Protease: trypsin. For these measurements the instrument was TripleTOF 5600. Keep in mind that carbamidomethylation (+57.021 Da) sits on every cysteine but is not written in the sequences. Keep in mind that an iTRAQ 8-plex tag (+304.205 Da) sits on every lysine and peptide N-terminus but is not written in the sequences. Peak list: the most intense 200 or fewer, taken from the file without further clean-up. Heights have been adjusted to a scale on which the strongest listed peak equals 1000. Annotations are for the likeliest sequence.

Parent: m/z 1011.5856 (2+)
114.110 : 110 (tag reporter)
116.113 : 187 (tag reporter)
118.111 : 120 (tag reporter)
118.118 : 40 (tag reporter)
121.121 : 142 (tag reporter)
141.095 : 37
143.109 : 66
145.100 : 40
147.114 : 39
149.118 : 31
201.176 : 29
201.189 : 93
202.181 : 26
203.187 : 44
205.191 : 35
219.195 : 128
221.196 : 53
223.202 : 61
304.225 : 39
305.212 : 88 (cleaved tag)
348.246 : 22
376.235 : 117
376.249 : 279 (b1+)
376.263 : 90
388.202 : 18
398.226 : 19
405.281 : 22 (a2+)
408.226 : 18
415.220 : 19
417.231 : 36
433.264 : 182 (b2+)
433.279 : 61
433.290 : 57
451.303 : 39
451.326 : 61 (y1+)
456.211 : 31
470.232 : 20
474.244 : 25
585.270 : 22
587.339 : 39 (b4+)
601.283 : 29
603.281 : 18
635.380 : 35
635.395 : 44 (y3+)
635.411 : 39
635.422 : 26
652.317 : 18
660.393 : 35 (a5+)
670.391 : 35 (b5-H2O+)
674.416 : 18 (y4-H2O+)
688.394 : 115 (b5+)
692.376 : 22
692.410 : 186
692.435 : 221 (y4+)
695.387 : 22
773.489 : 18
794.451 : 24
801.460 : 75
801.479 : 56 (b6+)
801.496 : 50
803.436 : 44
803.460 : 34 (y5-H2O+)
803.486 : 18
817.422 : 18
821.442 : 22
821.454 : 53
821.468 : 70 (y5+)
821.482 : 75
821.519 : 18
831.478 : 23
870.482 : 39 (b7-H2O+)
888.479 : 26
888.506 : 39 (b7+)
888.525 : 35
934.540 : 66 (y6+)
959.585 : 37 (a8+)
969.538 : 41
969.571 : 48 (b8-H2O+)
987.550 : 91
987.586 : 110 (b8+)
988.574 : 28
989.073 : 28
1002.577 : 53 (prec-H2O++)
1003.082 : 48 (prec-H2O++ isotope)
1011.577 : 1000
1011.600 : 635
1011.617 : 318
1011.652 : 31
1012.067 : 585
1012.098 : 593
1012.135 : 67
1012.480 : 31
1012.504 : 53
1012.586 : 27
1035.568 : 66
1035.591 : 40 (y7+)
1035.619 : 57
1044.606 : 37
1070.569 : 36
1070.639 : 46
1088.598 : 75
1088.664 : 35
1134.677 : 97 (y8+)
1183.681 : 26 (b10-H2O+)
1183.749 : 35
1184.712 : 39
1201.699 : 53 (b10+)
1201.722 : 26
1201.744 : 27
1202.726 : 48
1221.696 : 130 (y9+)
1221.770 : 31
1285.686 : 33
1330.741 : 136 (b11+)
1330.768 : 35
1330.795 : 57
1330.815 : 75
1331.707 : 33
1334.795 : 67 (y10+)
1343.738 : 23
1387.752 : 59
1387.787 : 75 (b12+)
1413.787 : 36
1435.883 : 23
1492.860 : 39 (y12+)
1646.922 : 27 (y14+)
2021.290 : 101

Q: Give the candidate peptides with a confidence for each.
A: AGPGTLSVTIEGPSK - 99%

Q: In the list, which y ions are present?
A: y1, y3, y4, y5, y6, y7, y8, y9, y10, y12 and y14.

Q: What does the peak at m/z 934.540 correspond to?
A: The identity of the m/z 934.540 peak is y6+: the last 6 residues (IEGPSK), charge 1+.

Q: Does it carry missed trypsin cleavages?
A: Count: 0.

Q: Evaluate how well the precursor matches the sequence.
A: Calculated m/z: 1011.5882; error: -2.6 ppm.